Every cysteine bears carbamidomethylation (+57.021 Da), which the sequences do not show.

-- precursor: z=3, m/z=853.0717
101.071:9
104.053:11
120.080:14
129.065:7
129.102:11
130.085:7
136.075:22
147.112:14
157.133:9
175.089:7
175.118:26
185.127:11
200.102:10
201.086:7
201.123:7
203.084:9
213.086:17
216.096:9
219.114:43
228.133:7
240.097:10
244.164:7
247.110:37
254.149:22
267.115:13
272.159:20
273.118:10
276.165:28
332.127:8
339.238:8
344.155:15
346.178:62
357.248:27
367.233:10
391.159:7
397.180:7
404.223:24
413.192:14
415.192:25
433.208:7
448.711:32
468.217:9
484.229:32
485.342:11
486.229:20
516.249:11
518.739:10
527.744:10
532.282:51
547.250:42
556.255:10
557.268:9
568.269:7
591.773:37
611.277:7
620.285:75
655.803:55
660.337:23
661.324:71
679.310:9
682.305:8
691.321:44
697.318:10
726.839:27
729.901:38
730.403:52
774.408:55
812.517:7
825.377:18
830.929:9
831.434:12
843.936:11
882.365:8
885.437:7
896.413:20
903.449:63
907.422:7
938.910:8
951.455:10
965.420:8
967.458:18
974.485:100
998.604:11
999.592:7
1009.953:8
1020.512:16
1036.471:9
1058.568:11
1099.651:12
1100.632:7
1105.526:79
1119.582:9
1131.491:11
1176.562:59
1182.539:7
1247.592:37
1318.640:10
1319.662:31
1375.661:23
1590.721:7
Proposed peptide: M[Oxidation]VVSTYQAASGAGAAAMAELEQQTR (confidence 99%)
Molecular formula: C105H173N31O39S2
Monoisotopic mass: 2556.1948 Da
Precursor mass error: -0.6 ppm
Explained intensity: 49%
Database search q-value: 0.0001
Observed mass: 2556.193 Da
Order not fixed by the main ion series: M1-V2, T5-Y6, S10-A12
Annotated peaks:
101.071,immonium Q
104.053,immonium M
129.065,internal-GA
136.075,immonium Y
175.089,internal-AM-CO
175.118,y1
200.102,internal-QA
201.086,internal-AE
203.084,internal-AM
216.096,internal-ASG
219.114,a2
247.110,b2
273.118,internal-SGAG
276.165,y2
332.127,internal-MAE
346.178,b3
404.223,y3
433.208,b4
516.249,b5-H2O
532.282,y4
661.324,y5
679.310,b6-H2O
697.318,b6
774.408,y6
825.377,b7
885.437,y7-H2O
896.413,b8
903.449,y7
967.458,b9
974.485,y8
1036.471,b10-H2O
1105.526,y9
1176.562,y10
1182.539,b12
1247.592,y11
1318.640,y12
1375.661,y13

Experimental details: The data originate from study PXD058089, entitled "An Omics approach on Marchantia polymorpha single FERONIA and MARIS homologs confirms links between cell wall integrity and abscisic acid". Taxon: Marchantia polymorpha. Sample details: run type: fraction series; material: thallus with rhizoids; pooled conditions: Tak-1, Tak-2, Mpfer-1, Mpmri-1; extract: strong cation exchange fractionation; fraction: SCX fraction 5. Protein cleavage by trypsin. Fragmentation was carried out by HCD, with Q Exactive Plus as the instrument.